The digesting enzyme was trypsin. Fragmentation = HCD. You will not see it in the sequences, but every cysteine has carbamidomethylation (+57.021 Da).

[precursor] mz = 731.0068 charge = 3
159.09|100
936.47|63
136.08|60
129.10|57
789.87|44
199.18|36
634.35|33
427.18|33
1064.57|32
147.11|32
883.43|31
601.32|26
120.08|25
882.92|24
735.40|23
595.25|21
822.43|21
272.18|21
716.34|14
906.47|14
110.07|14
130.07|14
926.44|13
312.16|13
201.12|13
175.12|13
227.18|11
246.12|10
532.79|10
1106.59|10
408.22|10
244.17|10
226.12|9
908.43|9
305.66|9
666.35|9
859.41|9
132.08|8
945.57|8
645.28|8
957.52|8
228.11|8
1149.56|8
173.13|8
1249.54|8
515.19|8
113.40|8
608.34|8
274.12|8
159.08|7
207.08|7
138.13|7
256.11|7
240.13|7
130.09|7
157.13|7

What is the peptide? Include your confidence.
(-17.03)-QDISWFDDHKNSTGSLTTR, 99%

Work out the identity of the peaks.
110.07 = immonium H, 120.08 = immonium F, 159.08 = int(TG), 159.09 = immonium W, 173.13 = int(IS-CO), 175.12 = y1, 201.12 = int(IS), 246.12 = int(SW-CO), 256.11 = int(SW-H2O), 274.12 = int(SW), 312.16 = a3, 427.18 = b4, 515.19 = int(FDDH), 532.79 = y10²⁺, 595.25 = b5-H2O, 601.32 = y11²⁺, 634.35 = y6, 716.34 = y13²⁺, 735.40 = y7, 789.87 = y14²⁺, 822.43 = y8, 882.92 = y15²⁺, 883.43 = y15²⁺ M+1, 926.44 = y16²⁺, 936.47 = y9, 1064.57 = y10

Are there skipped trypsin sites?
The missed-cleavage count is 1, with no cut after K10.

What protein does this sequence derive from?
ATP-dependent translocase ABCB1 (Abcb1b, P06795), residues 797 to 815.

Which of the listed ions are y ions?
y1, y6, y7, y8, y9, y10, y11, y13, y14, y15 and y16.

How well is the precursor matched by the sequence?
Computed m/z 731.0065, giving +0.4 ppm error.